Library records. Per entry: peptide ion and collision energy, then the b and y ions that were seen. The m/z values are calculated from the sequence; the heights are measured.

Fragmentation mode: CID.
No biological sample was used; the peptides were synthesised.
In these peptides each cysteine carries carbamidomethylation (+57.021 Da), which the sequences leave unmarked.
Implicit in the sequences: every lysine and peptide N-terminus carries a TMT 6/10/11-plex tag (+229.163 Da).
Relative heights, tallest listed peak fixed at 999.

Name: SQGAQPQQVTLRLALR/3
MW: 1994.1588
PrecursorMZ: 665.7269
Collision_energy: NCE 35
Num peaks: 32
288.203 20 y(2)
317.202 70 b(1)
359.240 30 y(3)
371.258 20 y(6)^2
421.782 20 y(7)^2
445.261 90 b(2)
471.316 30 y(8)^2
472.324 100 y(4)
502.282 180 b(3)
535.346 30 y(9)^2
573.319 330 b(4)
599.375 20 y(10)^2
628.425 20 y(5)
647.901 340 y(11)^2
701.378 999 b(5)
711.931 30 y(12)^2
741.509 20 y(6)
747.449 70 y(13)^2
762.428 180 b(12)^2
775.960 260 y(14)^2
798.431 10 b(6)
818.970 180 b(13)^2
839.989 250 y(15)^2
842.557 40 y(7)
854.489 609 b(14)^2
911.031 500 b(15)^2
926.489 90 b(7)
941.625 10 y(8)
1054.548 70 b(8)
1069.684 20 y(9)
1153.616 20 b(9)
1294.795 10 y(11)

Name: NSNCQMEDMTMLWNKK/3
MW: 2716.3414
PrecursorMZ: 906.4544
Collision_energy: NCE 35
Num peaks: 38
344.213 93 b(1)
367.270 40 y(2)^2
376.276 306 y(1)
424.292 107 y(3)^2
431.245 27 b(2)
517.332 253 y(4)^2
545.288 93 b(3)
573.874 213 y(5)^2
639.394 226 y(6)^2
689.918 133 y(7)^2
705.319 146 b(4)
733.534 200 y(2)
755.438 999 y(8)^2
812.951 200 y(9)^2
833.377 320 b(5)
847.577 440 y(3)
877.473 226 y(10)^2
942.993 133 y(11)^2
964.418 173 b(6)
1007.022 27 y(12)^2
1033.656 573 y(4)
1087.038 133 y(13)^2
1093.460 253 b(7)
1144.059 160 y(14)^2
1146.740 173 y(5)
1171.544 453 b(15)^2
1187.575 293 y(15)^2
1208.487 559 b(8)
1277.780 107 y(6)
1339.528 80 b(9)
1378.828 93 y(7)
1440.576 67 b(10)
1509.869 40 y(8)
1571.616 53 b(11)
1624.896 13 y(9)
1684.700 107 b(12)
1753.938 13 y(10)
1984.822 13 b(14)

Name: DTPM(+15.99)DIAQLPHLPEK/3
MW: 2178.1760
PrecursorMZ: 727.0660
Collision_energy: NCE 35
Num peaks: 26
345.197 20 b(1)
376.276 90 y(1)
426.761 30 y(5)^2
446.245 50 b(2)
475.287 170 y(6)^2
505.318 20 y(2)
531.829 20 y(7)^2
595.858 10 y(8)^2
602.371 999 y(3)
631.377 20 y(9)^2
687.919 110 y(10)^2
690.333 40 b(4)
715.455 130 y(4)
732.871 250 b(11)^2
789.413 340 b(12)^2
805.360 230 b(5)
852.514 70 y(5)
867.477 30 y(13)^2
902.461 20 b(14)^2
918.000 20 y(14)^2
918.444 70 b(6)
949.567 420 y(6)
989.481 60 b(7)
1062.651 20 y(7)
1117.540 110 b(8)
1230.624 240 b(9)

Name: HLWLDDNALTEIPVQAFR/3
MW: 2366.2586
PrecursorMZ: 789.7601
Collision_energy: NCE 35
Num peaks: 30
322.187 30 y(2)
359.206 40 y(6)^2
393.224 30 y(3)
480.313 10 b(2)
505.269 20 b(6)^2
521.283 40 y(4)
562.290 70 b(7)^2
597.809 390 b(8)^2
620.352 20 y(5)
666.393 20 b(3)
704.875 110 b(10)^2
717.404 999 y(6)
769.396 370 b(11)^2
779.477 20 b(4)
825.938 979 b(12)^2
830.488 210 y(7)
874.464 20 b(13)^2
894.503 10 b(5)
923.999 30 b(14)^2
959.531 140 y(8)
988.028 20 b(15)^2
1009.530 20 b(6)
1023.547 80 b(16)^2
1060.579 220 y(9)
1097.081 60 b(17)^2
1123.573 40 b(7)
1173.663 50 y(10)
1194.610 30 b(8)
1307.695 30 b(9)
1650.869 10 b(12)

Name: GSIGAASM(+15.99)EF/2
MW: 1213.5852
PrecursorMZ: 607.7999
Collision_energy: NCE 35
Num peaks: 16
287.192 42 b(1)
295.129 167 y(2)
374.224 62 b(2)
442.164 208 y(3)
487.308 375 b(3)
529.196 541 y(4)
544.329 146 b(4)
600.233 187 y(5)
615.366 458 b(5)
671.271 62 y(6)
686.403 999 b(6)
728.292 291 y(7)
773.435 375 b(7)
841.376 62 y(8)
920.471 604 b(8)
1049.513 146 b(9)

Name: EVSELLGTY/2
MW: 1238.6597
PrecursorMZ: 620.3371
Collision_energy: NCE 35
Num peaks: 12
182.081 55 y(1)
283.129 166 y(2)
340.150 388 y(3)
453.234 166 y(4)
458.281 55 b(2)
545.313 55 b(3)
566.318 111 y(5)
674.356 111 b(4)
787.440 444 b(5)
900.524 999 b(6)
957.545 333 b(7)
1058.593 111 b(8)